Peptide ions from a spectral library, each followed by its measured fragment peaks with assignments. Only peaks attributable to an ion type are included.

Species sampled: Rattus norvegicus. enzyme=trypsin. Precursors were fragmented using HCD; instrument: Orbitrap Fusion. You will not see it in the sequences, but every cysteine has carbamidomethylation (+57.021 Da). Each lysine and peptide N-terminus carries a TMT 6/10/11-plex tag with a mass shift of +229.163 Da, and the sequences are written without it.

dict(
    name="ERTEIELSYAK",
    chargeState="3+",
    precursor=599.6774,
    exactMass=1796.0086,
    mzs=[136.08,230.17,359.21,373.21,376.28,447.31,480.27,494.27,585.32,594.33,610.38,697.41,728.38,810.49,970.50,987.53],
    intensities=[841,999,234,326,800,444,223,381,95,91,179,252,282,110,117,125],
    assignment=["imm(Y)","tag ion","b(1)","b(4)²⁺","y(1)","y(2)","y(10)³⁺","b(6)²⁺","b(8)-H2O²⁺","b(8)²⁺","y(3)","y(4)","b(4)-NH3","y(5)","b(6)-NH3","b(6)"]
)
Estimated confidence: 99%

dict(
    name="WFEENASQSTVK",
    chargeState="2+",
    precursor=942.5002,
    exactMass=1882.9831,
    mzs=[120.08,216.10,230.17,249.12,277.12,376.28,388.26,416.25,475.34,535.32,563.32,576.39,663.42,664.37,692.36,791.49,793.41,821.40,878.51,907.45,935.45,978.49,1006.48,1065.52,1075.50,1093.52,1221.58],
    intensities=[48,23,999,21,28,241,154,245,69,70,114,41,48,64,148,20,40,119,28,45,128,25,63,16,17,34,15],
    assignment=["imm(F)","internal-SQ","tag ion","internal-FE-CO","internal-FE","y(1)","a(1)","b(1)","y(2)","a(2)","b(2)","y(3)","y(4)","a(3)","b(3)","y(5)","a(4)","b(4)","y(6)","a(5)","b(5)","a(6)","b(6)","a(7)","b(7)-H2O","b(7)","b(8)"]
)
Estimated confidence: 99%

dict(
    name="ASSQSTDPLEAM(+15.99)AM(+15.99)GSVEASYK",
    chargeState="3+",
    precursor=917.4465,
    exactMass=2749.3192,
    mzs=[136.08,230.17,273.21,290.12,301.21,340.19,376.28,388.24,411.23,475.27,539.34,603.33,626.37,690.36,697.41,826.45,906.44,1069.58,1070.58,1245.62],
    intensities=[230,999,50,48,144,151,523,102,64,117,201,167,172,146,174,77,702,67,83,73],
    assignment=["imm(Y)","tag ion","a(1)","internal-AM(+15.99)A","b(1)","internal-PLE","y(1)","b(2)","internal-PLEA","b(3)","y(2)","b(4)","y(3)","b(5)","y(4)","y(5)","b(7)","y(8)","y(8)+i","b(10)"]
)
Estimated confidence: 99%

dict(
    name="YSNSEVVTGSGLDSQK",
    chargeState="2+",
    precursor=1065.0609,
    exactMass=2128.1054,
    mzs=[202.08,217.08,230.17,289.11,316.15,331.12,365.24,373.17,376.28,393.23,418.16,452.27,462.25,480.27,487.31,504.33,566.31,573.36,576.30,591.37,594.31,653.35,663.33,681.34,706.39,782.39,792.37,793.36,810.38,819.48,876.50,881.46,891.44,892.43,909.45,963.53,980.53,1008.52,1020.55,1091.56,1103.59,1109.57,1121.60,1166.59,1220.67,1253.62,1310.64,1319.74,1538.75],
    intensities=[38,20,999,16,19,22,196,19,230,239,20,63,15,134,37,78,70,17,23,360,159,122,27,168,93,274,62,38,618,29,59,125,16,23,282,36,32,125,101,15,16,41,92,21,50,21,16,20,17],
    assignment=["internal-SN","internal-SE","tag ion","internal-SNS","internal-SEV","internal-NSE","a(1)","internal-SGLD","y(1)","b(1)","internal-SNSE","a(2)","b(2)-H2O","b(2)","y(2)-NH3","y(2)","a(3)","y(3)-H2O","b(3)-H2O","y(3)","b(3)","a(4)","b(4)-H2O","b(4)","y(4)","a(5)","b(5)-H2O","b(5)-NH3","b(5)","y(5)","y(6)","a(6)","b(6)-H2O","b(6)-NH3","b(6)","y(7)","a(7)","b(7)","y(8)","b(8)-H2O","y(9)-H2O","b(8)","y(9)","b(9)","y(10)","b(10)","b(11)","y(11)","b(13)"]
)
Estimated confidence: 99%

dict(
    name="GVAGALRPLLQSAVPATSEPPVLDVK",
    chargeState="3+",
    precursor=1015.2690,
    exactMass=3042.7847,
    mzs=[141.10,169.10,169.13,197.13,227.10,230.17,242.15,287.19,294.18,358.27,376.28,386.26,407.26,425.24,450.29,467.79,475.34,498.82,514.32,522.29,557.36,585.35,590.37,653.41,696.93,703.45,732.45,781.98,830.51,837.51,899.58,916.55,951.06,996.63,1047.66],
    intensities=[132,173,216,137,83,999,65,142,164,133,490,118,123,124,64,91,798,116,118,342,79,131,286,91,332,311,595,348,95,308,196,130,82,413,91],
    assignment=["internal-PA-CO","internal-PA","internal-VP-CO","internal-VP","internal-EP","tag ion","internal-LQ","b(1)","internal-PPV","a(2)","y(1)","b(2)","internal-PPVL","internal-PVLD","y(6)²⁺","b(8)-NH3²⁺","y(2)","y(7)²⁺","b(4)","internal-PPVLD","a(5)","b(5)","y(3)","b(11)²⁺","b(12)²⁺","y(4)","b(13)²⁺","b(14)²⁺","b(15)²⁺","b(7)-NH3","y(6)","b(17)²⁺","b(18)-H2O²⁺","y(7)","b(9)-NH3"]
)
Estimated confidence: 99%